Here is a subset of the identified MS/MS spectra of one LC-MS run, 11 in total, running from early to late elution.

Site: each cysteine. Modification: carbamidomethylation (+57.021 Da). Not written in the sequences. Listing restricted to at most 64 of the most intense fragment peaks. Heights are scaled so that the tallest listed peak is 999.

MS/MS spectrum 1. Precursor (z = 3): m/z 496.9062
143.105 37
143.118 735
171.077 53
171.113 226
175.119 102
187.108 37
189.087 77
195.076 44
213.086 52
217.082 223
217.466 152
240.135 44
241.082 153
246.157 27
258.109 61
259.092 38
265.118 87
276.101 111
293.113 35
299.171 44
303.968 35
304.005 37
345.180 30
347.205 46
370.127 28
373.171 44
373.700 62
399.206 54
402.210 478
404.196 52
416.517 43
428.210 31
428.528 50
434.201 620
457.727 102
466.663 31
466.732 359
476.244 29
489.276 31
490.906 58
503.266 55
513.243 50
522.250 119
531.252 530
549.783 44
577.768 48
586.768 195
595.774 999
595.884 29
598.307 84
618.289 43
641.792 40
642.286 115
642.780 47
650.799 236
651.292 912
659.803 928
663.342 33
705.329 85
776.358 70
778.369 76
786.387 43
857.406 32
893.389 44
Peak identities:
a2: 143.118
b2: 171.113
y1: 175.119
internal EE-18: 241.082
y2: 246.157
internal QE: 258.109
internal EE: 259.092
b3: 299.171
y3: 347.205
y7^2: 373.700
y8^2: 402.210
b4: 428.210
y9-18^2: 457.727
y9^2: 466.732
y4: 476.244
prec-18^3: 490.906
y10-18^2: 522.250
y10^2: 531.252
y11-18^2: 586.768
y11^2: 595.774
y12-18^2: 650.799
y12-17^2: 651.292
y12^2: 659.803
y8-17: 786.387
Putative IDs: {"GLQEEEGGGRETAR": "near certain"}
Chemical formula: C58H97N21O25
Explained intensity: 69%
Backbone bonds with an ion: 10 of 13
Protein's organism: Bos taurus
Precursor neutral mass: 1487.697 Da
Likely co-fragmented peptide: TDASDVKPC (2+, m/z 496.72): b2 217.082, y2 276.101, y3 404.196, y4 503.266, y5 618.289, y7 776.358

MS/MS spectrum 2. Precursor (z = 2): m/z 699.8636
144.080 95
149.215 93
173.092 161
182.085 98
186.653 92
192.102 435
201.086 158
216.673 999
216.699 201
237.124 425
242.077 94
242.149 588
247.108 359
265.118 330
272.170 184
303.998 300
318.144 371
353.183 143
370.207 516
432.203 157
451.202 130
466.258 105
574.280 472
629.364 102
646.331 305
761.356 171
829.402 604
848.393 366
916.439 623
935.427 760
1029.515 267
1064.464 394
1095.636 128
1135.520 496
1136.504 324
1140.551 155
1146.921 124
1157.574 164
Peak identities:
b2: 242.149
b3-17: 353.183
b3: 370.207
y6: 574.280
y9: 829.402
y10: 916.439
y11: 1029.515
y12-17: 1140.551
y12: 1157.574
Putative IDs: {"LQQISPSAPGGESK": "very likely"}
Chemical formula: C59H99N17O22
Explained intensity: 31%
Backbone bonds with an ion: 5 of 13
Protein's organism: Bos taurus
Precursor neutral mass: 1397.713 Da
Likely co-fragmented peptide: YTAESSDTLCPR (2+, m/z 700.31): b2 265.118, y2 272.170, y3 432.203, y5 646.331, y6 761.356, y7 848.393, y8 935.427, y9 1064.464

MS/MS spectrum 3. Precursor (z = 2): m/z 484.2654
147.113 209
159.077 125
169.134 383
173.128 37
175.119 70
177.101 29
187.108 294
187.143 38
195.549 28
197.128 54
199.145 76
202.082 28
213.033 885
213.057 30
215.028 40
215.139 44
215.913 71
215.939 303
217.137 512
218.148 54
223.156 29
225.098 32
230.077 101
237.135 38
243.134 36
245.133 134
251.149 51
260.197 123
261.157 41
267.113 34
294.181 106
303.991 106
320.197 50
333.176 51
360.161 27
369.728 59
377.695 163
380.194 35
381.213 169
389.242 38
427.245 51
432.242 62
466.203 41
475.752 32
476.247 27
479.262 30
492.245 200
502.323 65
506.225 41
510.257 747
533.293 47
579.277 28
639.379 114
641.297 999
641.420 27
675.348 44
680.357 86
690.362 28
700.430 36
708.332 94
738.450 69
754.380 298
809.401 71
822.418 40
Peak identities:
y1: 147.113
a2: 202.082
b2: 230.077
y2: 260.197
y5^2: 320.197
y6^2: 369.728
y3: 389.242
y7^2: 427.245
b4: 466.203
prec-17^2: 475.752
y4: 502.323
y5: 639.379
b6: 708.332
y6: 738.450
Putative IDs: {"NDVHLEIK": "very likely"}
Chemical formula: C42H70N12O14
Explained intensity: 13%
Backbone bonds with an ion: 7 of 7
Protein's organism: Bos taurus
Precursor neutral mass: 966.516 Da
Likely co-fragmented peptide: SAEFTVDAK (2+, m/z 484.24): b2 159.077, y2 218.148, y3 333.176, y4 432.242, y5 533.293, y6 680.357, y7 809.401

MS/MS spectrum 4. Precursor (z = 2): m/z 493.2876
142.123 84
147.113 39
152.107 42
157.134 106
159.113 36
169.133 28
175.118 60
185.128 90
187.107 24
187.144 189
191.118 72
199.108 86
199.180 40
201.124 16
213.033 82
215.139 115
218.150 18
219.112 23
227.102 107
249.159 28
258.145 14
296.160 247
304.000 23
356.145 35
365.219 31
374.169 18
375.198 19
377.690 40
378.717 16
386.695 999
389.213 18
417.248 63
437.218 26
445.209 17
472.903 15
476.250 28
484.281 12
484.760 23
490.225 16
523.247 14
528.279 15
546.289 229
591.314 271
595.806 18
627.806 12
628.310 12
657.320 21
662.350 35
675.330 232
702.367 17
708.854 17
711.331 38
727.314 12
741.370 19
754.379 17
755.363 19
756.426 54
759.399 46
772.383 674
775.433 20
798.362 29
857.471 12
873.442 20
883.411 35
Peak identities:
y1: 147.113
y2-17: 187.107
a2: 199.180
y4: 389.213
b4: 484.281
y7: 759.399
Putative IDs: {"LIEQLGQGK": "very likely"}
Chemical formula: C43H76N12O14
Explained intensity: 4%
Backbone bonds with an ion: 4 of 8
Protein's organism: Bos taurus
Precursor neutral mass: 984.561 Da

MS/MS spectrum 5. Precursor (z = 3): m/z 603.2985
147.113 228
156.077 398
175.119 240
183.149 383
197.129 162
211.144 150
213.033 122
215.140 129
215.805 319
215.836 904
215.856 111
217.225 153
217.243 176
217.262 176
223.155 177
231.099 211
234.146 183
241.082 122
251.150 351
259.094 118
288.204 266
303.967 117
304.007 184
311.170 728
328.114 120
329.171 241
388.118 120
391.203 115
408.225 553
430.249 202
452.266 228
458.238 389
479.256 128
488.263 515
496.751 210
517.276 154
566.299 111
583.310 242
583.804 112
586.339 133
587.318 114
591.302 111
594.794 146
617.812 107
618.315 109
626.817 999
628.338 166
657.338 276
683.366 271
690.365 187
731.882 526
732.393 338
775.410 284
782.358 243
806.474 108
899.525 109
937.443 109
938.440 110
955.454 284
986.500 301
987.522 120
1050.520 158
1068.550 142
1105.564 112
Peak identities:
y1: 147.113
a2: 231.099
y2: 234.146
b2-18: 241.082
b2: 259.094
b3-18: 328.114
y14^3: 488.263
y15^3: 517.276
y11^2: 583.310
y12-18^2: 617.812
y12-17^2: 618.315
y12^2: 626.817
y13^2: 683.366
y14^2: 731.882
y15^2: 775.410
Putative IDs: {"EESPLSTGEHAHLSVSK": "very likely"}
Chemical formula: C76H122N22O29
Explained intensity: 28%
Backbone bonds with an ion: 7 of 16
Protein's organism: Bos taurus
Precursor neutral mass: 1806.874 Da

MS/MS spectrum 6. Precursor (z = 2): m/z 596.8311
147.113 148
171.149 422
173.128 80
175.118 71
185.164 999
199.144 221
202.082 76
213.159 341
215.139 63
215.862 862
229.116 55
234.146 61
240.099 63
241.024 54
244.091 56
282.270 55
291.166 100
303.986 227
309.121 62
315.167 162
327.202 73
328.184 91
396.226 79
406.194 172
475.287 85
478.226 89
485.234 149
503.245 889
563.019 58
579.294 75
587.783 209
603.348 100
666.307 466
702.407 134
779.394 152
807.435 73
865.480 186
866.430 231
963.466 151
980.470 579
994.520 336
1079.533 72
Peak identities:
y1: 147.113
a2: 171.149
b2: 199.144
b3: 328.184
y4: 475.287
y5: 603.348
y6: 702.407
y7: 865.480
y8: 994.520
Putative IDs: {"VVEYVQSLQK": "near certain"}
Chemical formula: C54H89N13O17
Explained intensity: 20%
Backbone bonds with an ion: 6 of 9
Protein's organism: Bos taurus
Precursor neutral mass: 1191.648 Da

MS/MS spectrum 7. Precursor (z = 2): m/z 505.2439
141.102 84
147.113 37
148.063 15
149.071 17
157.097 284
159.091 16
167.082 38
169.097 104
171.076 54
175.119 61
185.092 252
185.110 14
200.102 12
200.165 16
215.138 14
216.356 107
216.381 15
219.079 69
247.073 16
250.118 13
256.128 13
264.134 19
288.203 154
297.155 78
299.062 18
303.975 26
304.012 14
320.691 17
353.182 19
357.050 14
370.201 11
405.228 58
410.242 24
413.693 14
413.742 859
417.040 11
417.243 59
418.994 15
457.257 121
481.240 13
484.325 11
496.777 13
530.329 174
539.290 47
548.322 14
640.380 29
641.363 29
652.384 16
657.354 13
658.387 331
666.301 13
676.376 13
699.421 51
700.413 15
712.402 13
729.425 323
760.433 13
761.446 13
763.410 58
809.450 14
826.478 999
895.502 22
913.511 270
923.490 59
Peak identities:
y1: 175.119
a2: 219.079
b2: 247.073
y2: 288.203
y4-64: 484.325
y4: 548.322
y5: 676.376
y6: 763.410
Putative IDs: {"DMSQM[+15.9949]ILR": "very likely"}
Chemical formula: C40H72N12O14S2
Explained intensity: 7%
Backbone bonds with an ion: 5 of 7
Protein's organism: Bos taurus
Precursor neutral mass: 1008.473 Da

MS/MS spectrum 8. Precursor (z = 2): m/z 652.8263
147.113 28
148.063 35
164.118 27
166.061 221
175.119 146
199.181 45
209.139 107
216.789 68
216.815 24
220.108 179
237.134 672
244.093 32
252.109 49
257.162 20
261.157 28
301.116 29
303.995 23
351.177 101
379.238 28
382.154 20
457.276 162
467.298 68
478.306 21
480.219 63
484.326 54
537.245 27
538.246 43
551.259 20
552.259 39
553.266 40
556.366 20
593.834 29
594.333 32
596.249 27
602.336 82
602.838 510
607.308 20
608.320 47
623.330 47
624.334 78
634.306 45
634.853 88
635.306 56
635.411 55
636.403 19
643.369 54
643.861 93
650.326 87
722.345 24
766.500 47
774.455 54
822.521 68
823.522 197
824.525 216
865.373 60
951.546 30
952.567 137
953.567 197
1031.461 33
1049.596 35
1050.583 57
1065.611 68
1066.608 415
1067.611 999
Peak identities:
y1: 147.113
y2: 261.157
y4: 457.276
y7: 774.455
Putative IDs: {"ASENEGFIPVNK": "very likely"}
Chemical formula: C57H89N15O20
Explained intensity: 4%
Backbone bonds with an ion: 4 of 11
Protein's organism: Bos taurus
Precursor neutral mass: 1303.638 Da

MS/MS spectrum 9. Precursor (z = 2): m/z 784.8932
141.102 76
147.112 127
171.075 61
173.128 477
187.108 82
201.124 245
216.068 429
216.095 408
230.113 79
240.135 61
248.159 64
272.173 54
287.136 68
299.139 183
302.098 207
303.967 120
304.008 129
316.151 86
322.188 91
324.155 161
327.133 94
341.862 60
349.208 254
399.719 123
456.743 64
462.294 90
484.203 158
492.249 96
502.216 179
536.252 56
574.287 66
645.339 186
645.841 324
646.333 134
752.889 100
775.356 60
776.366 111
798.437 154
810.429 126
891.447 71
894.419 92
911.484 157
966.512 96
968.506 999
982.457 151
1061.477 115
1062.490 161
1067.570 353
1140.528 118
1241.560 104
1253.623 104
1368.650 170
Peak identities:
y1: 147.112
a2: 173.128
b2: 201.124
y2: 248.159
internal TGQ: 287.136
internal DGE: 302.098
b3: 316.151
y3: 349.208
y4: 462.294
b5-18: 484.203
b5: 502.216
prec-17^2: 776.366
y7: 810.429
y8: 911.484
y9: 968.506
y10: 1067.570
y12: 1253.623
y13: 1368.650
Putative IDs: {"SLDGEVGTGQYITTK": "near certain"}
Chemical formula: C67H109N17O26
Explained intensity: 48%
Backbone bonds with an ion: 10 of 14
Protein's organism: Bos taurus
Precursor neutral mass: 1567.772 Da

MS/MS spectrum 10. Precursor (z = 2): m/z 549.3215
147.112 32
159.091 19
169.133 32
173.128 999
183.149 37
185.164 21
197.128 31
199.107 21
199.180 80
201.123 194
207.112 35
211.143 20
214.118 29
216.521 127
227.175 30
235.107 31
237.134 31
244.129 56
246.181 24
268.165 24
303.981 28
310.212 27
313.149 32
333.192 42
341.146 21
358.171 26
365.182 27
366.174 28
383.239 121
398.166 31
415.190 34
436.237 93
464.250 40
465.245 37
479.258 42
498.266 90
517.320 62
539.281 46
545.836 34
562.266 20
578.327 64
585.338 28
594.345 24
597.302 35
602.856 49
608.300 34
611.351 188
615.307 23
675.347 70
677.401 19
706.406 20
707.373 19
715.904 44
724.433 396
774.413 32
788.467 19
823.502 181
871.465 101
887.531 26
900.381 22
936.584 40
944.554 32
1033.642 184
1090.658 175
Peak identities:
y1: 147.112
imm. W: 159.091
a2: 199.180
b2: 227.175
y2: 333.192
y7^2: 436.237
y4: 562.266
y5: 675.347
y6: 774.413
y7: 871.465
Putative IDs: {"ILPVLNDWK": "very likely"}
Chemical formula: C53H84N12O13
Explained intensity: 11%
Backbone bonds with an ion: 6 of 8
Protein's organism: Bos taurus
Precursor neutral mass: 1096.628 Da
Likely co-fragmented peptide: TVSGVNGPLVILDHVK (3+, m/z 549.99): b2 201.123, y2 246.181, y3 383.239, y4 498.266, y5 611.351, b7 615.307, y6 724.433, y7 823.502, y8 936.584, y9 1033.642, y10 1090.658

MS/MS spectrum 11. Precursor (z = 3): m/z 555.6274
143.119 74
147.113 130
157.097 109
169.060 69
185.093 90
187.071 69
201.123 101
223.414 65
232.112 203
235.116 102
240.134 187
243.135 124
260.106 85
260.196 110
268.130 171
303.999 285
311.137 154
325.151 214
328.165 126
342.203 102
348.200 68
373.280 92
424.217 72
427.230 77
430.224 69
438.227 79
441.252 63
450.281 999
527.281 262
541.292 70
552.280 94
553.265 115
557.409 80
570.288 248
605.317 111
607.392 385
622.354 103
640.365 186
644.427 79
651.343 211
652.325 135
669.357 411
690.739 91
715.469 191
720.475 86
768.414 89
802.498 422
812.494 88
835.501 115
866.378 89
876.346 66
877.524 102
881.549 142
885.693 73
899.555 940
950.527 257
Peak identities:
y1: 147.113
b2-18: 169.060
b2: 187.071
y2: 260.196
b3-18: 268.130
b4-18: 325.151
internal IPH: 348.200
y3: 373.280
y10^2: 605.317
y5: 607.392
y6: 720.475
y14^2: 768.414
y7: 835.501
y8: 950.527
Putative IDs: {"EGVGLCVDDIPHILK": "near certain"}
Chemical formula: C73H121N19O23S
Explained intensity: 21%
Backbone bonds with an ion: 10 of 14
Protein's organism: Bos taurus
Precursor neutral mass: 1663.860 Da
Likely co-fragmented peptide: QAQIEVVPSASALIIK (3+, m/z 556.33): b5 570.288, b6 669.357, y7 715.469, y8 802.498, y9 899.555

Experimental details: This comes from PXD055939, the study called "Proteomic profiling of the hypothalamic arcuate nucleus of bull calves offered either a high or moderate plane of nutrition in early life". Sample species: Bos taurus. Recorded for this sample: material: hypothalamic arcuate nucleus. Peptides were generated by digestion with trypsin. Setup: Q Exactive HF, HCD.